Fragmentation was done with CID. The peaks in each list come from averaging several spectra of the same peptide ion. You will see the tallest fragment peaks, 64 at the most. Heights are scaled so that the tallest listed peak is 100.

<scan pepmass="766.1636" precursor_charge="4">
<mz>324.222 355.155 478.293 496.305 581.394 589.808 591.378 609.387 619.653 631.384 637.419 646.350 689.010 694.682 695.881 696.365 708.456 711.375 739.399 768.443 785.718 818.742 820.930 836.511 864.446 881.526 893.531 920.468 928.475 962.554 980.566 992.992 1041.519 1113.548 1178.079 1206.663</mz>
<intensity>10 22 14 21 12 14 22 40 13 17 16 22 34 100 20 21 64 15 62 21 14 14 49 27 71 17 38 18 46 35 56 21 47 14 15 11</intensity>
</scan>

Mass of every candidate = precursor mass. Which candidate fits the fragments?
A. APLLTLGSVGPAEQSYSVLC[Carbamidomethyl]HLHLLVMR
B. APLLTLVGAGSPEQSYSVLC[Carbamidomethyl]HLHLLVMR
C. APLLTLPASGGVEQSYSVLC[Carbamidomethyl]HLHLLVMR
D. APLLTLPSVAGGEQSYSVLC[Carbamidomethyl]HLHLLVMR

B, APLLTLVGAGSPEQSYSVLC[Carbamidomethyl]HLHLLVMR. b and y ions with a match: 14 for A, 21 for B, 14 for C and 14 for D.

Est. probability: 85%
Alternative assignments: PALLTLVGAGSPEQSYSVLC[Carbamidomethyl]HLHLLVMR, 10%
Explained peaks for the leading candidate:
internal-PLL 324.222
internal-PEQ 355.155
b_5-H2O 478.293
b_5 496.305
a_6 581.394
y_9++ 589.808
b_6-H2O 591.378
b_6 609.387
y_5 631.384
internal-PLLTLV 637.419
y_10++ 646.350
y_17+++ 694.682
y_11++ 695.881
b_7 708.456
y_12++ 739.399
y_6 768.443
y_13++ 820.930
b_9 836.511
y_14++ 864.446
y_7 881.526
b_10 893.531
y_15++ 928.475
b_11-H2O 962.554
b_11 980.566
y_16++ 992.992
y_17++ 1041.519
y_19++ 1113.548
b_13 1206.663